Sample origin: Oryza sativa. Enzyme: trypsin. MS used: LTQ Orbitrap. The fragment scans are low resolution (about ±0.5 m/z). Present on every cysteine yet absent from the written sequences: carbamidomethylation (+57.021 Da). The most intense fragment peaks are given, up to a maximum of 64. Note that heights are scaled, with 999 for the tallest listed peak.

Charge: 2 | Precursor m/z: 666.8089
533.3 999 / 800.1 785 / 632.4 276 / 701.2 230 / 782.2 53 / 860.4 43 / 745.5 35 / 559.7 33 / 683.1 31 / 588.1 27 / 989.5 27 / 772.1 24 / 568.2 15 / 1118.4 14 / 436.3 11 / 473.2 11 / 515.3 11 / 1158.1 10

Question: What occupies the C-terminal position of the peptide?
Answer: It is arginine (R).

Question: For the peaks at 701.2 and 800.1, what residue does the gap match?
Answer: The gap equals 98.9 and corresponds to valine (V), which has a residue mass of 99.1.

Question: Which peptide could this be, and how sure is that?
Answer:
  DVEEDIVPTCR	99%

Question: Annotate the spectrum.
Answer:
- 533.3: y4
- 632.4: y5
- 745.5: y6
- 860.4: y7
- 989.5: y8
- 559.7: y9^2
- 473.2: b4
- 588.1: b5
- 701.2: b6
- 800.1: b7
- 683.1: b6-H2O
- 782.2: b7-H2O

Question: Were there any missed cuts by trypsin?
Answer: None present.

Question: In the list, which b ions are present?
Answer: b4, b5, b6 and b7.

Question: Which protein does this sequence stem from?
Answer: Probable aldo-keto reductase 3 (Os04g0339400, Q7XQ45), residues 197 to 207 (not unique: other genes encoding it, 1).

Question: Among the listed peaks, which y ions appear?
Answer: y4, y5, y6, y7, y8 and y9.